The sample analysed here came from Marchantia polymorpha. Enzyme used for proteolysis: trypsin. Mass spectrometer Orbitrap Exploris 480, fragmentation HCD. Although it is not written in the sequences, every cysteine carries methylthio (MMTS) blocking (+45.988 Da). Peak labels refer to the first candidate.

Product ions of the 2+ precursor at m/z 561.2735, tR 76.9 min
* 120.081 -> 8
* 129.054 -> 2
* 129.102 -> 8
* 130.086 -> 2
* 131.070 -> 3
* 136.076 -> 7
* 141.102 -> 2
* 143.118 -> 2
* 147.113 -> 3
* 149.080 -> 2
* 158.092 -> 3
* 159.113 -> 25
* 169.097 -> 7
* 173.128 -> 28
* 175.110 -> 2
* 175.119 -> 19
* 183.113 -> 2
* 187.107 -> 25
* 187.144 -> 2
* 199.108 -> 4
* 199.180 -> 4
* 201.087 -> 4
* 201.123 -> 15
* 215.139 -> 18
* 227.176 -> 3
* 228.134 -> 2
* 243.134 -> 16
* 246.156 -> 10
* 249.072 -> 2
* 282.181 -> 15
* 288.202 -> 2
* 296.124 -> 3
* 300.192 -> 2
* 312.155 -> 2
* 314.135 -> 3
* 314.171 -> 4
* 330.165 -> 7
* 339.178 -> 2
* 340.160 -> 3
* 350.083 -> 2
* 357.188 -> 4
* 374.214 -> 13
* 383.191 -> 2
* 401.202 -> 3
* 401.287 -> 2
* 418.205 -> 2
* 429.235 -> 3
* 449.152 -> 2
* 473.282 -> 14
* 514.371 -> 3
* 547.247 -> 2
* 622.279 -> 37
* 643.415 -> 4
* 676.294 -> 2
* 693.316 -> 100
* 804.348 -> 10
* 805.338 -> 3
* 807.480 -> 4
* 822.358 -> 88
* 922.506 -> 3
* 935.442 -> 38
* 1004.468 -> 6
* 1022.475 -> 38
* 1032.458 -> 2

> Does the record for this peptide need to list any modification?
No, there is none to report.

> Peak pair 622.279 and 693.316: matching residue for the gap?
Here the gap is 71.037, a match for alanine (A) with its residue mass of 71.037.

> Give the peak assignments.
158.092 is y1-NH3, 159.113 is a2, 169.097 is b2-H2O, 173.128 is int(SL-CO), 175.119 is y1, 183.113 is int(SL-H2O), 187.107 is b2, 201.087 is int(EA), 201.123 is int(SL), 215.139 is int(LE-CO), 228.134 is int(VQ), 243.134 is int(LE), 246.156 is y2, 249.072 is int(CV), 282.181 is b3-H2O, 300.192 is b3, 312.155 is int(SLE-H2O), 314.171 is int(LEA), 330.165 is int(SLE), 350.083 is int(EAC), 357.188 is y3-NH3, 374.214 is y3, 401.202 is int(SLEA), 429.235 is b4, 449.152 is int(EACV), 473.282 is y4, 622.279 is y5, 676.294 is y6-NH3, 693.316 is y6, 804.348 is y7-H2O, 805.338 is y7-NH3, 822.358 is y7, 935.442 is y8, 1004.468 is y9-H2O, 1022.475 is y9

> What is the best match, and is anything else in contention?
1. VSLEACVQAR [0.99]

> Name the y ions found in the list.
y1, y2, y3, y4, y5, y6, y7, y8 and y9.